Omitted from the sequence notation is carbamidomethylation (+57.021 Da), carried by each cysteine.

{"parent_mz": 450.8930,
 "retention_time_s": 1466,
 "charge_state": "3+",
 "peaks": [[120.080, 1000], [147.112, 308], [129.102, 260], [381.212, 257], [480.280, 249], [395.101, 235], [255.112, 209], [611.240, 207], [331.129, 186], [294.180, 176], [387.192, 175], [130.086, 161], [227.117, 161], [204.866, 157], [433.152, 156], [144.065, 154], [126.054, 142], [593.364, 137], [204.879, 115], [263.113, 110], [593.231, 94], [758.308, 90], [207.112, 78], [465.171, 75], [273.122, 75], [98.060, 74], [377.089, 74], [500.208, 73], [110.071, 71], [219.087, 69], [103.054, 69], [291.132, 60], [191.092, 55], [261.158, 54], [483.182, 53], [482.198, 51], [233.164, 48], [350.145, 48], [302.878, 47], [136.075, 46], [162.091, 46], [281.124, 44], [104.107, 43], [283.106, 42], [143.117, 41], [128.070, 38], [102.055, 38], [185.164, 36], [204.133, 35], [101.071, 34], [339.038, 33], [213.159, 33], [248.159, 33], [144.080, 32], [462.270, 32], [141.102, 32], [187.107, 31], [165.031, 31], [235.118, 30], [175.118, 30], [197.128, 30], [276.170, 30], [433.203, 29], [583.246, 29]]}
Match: (ac)-THSDQFLVSFK, probable
Modifications: acetylation on the N-terminus
Chemical formula: C62H91N15O19
Theoretical neutral mass: 1349.6616 Da
Error: -3.2 ppm
Bond coverage: 9 of 10
Protein: ATP synthase F(1) complex subunit gamma, mitochondrial (Atp5f1c, Q91VR2)
Location: 144-154
Protein's organism: Mus musculus
Order not fixed by the main ion series: S3-D4
Annotated peaks: y1 147.112 | y2 294.180 | y3 381.212 | y4 480.280 | y5 593.364 | b1 144.065 | b2 281.124 | b4 483.182 | b5 611.240 | b6 758.308 | y1-H2O 129.102 | y1-NH3 130.086 | y2-H2O 276.170 | y4-H2O 462.270 | b2-H2O 263.113 | b3-H2O 350.145 | b4-H2O 465.171 | b5-H2O 593.231 | a5 583.246 | int. LV-CO 185.164 | int. VS 187.107 | int. LV 213.159 | int. FL-CO 233.164 | int. FL 261.158 | imm(Q) 101.071 | imm(H) 110.071 | imm(F) 120.080

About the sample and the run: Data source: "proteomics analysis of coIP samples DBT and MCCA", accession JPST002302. The specimen is from Mus musculus. Sample conditions: treatment: anti-DBT antibody pull-down. Protein digestion was performed with trypsin. Instrument and fragmentation method: Q Exactive, HCD.